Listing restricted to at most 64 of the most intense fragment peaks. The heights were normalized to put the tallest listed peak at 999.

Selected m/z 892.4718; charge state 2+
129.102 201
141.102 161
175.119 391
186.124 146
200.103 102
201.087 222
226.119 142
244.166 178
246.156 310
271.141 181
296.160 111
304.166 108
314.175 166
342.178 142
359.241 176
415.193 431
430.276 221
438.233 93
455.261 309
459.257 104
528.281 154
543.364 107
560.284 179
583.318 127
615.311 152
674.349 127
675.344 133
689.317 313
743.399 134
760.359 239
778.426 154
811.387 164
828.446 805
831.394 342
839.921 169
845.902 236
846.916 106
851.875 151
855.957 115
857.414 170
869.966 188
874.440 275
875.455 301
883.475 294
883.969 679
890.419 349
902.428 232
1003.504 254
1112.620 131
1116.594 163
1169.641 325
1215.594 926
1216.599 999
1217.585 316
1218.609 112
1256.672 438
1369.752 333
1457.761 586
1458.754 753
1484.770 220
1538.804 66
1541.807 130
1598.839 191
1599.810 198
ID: K[Carbamidomethyl]GGDLSGGQQQQLAIAR (prob. 55%); else [Carbamidomethyl]-KGGDLSGGQQQQLAIAR (prob. 25%)
The site of the modification is ambiguous.
Measured neutral mass: 1782.929 Da
Peak labels, taking the likeliest candidate: y1 = 175.119; y2 = 246.156; y3 = 359.241; y4 = 430.276; y5 = 543.364; y10 = 1112.620; y11 = 1169.641; y12 = 1256.672; y13 = 1369.752; y14 = 1484.770; y15 = 1541.807; y16 = 1598.839; b4 = 415.193; b5 = 528.281; b6 = 615.311; b9 = 857.414; b15 = 1538.804; b2-NH3 = 226.119; parent-H2O²⁺ = 883.475; parent-NH3²⁺ = 883.969

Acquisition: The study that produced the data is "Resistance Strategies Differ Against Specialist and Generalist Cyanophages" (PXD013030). The sample: organism: Synechococcus; treatment: uninfected. Proteins were subjected to digestion with trypsin. The mass spectrometer used was Q Exactive, with HCD as the fragmentation method.